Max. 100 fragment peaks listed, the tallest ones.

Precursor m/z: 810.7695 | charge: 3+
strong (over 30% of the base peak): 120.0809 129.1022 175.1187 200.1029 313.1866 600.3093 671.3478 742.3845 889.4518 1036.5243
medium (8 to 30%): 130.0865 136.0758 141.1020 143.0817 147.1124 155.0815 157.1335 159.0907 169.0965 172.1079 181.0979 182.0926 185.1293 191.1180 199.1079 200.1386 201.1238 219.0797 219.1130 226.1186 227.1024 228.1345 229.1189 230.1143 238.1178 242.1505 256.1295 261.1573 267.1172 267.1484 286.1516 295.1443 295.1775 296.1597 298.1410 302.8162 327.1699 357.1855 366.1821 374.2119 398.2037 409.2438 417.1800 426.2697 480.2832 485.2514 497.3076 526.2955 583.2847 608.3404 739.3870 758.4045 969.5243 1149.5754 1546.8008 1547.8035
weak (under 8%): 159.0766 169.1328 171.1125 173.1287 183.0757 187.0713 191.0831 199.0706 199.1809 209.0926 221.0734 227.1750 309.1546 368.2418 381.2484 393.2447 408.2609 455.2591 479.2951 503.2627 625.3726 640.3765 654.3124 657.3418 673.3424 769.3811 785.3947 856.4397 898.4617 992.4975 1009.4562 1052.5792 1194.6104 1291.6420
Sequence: QALLAQMKPASAAIFFAAPEAQR (confidence 99%)
Mods: none
Elemental formula: C110H176N30O30S
Cleavages seen: 13 of 22
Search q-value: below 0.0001
Protein: Xaa-Pro aminopeptidase (pepP, B4F0P2)
Protein positions: 11-33
Organism: Proteus mirabilis
Ion assignments:
120.08 imm F
141.10 internal-PA-CO
143.08 internal-AA
157.13 internal-AL-CO
159.08 internal-AS
169.10 internal-PA
172.11 a2+
175.12 y1+
182.09 b2-H2O+
183.08 b2-NH3+
185.13 internal-AL
191.12 internal-FA-CO
199.11 internal-PE-CO
199.18 internal-LL-CO
200.10 b2+
209.09 internal-PE-H2O
219.11 internal-FA
227.10 internal-PE
227.18 internal-LL
230.11 internal-ASA
238.12 internal-PAS-H2O
256.13 internal-PAS
261.16 internal-IF
267.15 internal-FF-CO
286.15 y2-NH3+
295.14 internal-FF
295.18 b3-H2O+
296.16 b3-NH3+
298.14 internal-APE
313.19 b3+
327.17 y6-H2O++
357.19 y3-NH3+
366.18 internal-FFA
374.21 y3+
398.20 internal-PASAA
408.26 b4-H2O+
409.24 b4-NH3+
426.27 b4+
479.30 b5-H2O+
480.28 b5-NH3+
485.25 y4-H2O+
497.31 b5+
583.28 y5-NH3+
600.31 y5+
608.34 b6-NH3+
625.37 b6+
671.35 y6+
739.39 b7-NH3+
742.38 y7+
889.45 y8+
1036.52 y9+
1546.80 y15+
1547.80 y15+ iso1

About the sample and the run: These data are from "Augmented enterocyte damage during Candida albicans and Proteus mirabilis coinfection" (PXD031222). Organisms in this study: Candida albicans and Proteus mirabilis HI4320. Sample details: strain: HI4320; medium: KBM cell culture medium; treatment: none (unconditioned medium); time: 5 h. Proteins were proteolysed with trypsin. The measurements were made on Q Exactive HF.